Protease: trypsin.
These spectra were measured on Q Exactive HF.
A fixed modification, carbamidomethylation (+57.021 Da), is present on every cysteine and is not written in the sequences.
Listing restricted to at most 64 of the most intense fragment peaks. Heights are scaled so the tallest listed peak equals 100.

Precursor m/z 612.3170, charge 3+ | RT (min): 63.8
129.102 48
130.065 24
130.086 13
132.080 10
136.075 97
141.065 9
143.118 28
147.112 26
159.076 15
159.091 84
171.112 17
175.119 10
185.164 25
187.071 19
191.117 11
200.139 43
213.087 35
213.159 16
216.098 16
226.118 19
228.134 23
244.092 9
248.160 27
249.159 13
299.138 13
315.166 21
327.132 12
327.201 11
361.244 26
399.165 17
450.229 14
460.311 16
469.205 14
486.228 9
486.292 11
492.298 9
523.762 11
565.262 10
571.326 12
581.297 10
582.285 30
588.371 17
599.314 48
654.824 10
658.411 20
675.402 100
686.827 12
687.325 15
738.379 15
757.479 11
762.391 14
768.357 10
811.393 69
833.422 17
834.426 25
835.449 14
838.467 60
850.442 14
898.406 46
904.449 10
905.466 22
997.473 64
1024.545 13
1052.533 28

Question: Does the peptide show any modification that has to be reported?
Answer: No, none.

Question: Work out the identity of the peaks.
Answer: 129.102 (y1-H2O) | 130.086 (y1-NH3) | 136.075 (Imm-Y) | 147.112 (y1) | 159.091 (Imm-W) | 185.164 (int(VI-CO)) | 200.139 (int(NL-CO)) | 213.087 (int(PD)) | 213.159 (int(VI)) | 216.098 (int(SQ)) | 226.118 (b2-NH3) | 228.134 (int(NL)) | 244.092 (int(NE)) | 248.160 (y2) | 315.166 (int(SQV)) | 361.244 (y3) | 399.165 (int(PDW)) | 460.311 (y4) | 469.205 (b4-NH3) | 486.228 (b4) | 582.285 (b5-NH3) | 588.371 (y5) | 599.314 (b5) | 675.402 (y6) | 811.393 (b7) | 838.467 (y7) | 997.473 (b8) | 1024.545 (y8)

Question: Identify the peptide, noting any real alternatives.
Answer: KNENLPDWYSQVITK
Conf.: 99%

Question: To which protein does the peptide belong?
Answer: Bifunctional glutamate/proline--tRNA ligase (A0A7M7QFY7), residues 1207 to 1221.

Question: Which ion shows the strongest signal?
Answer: The identity of the m/z 675.402 peak is y6: the last 6 residues (SQVITK), charge 1+.

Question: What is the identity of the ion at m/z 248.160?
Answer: For m/z 248.160, the assignment is y2: the last 2 residues (TK), charge 1+.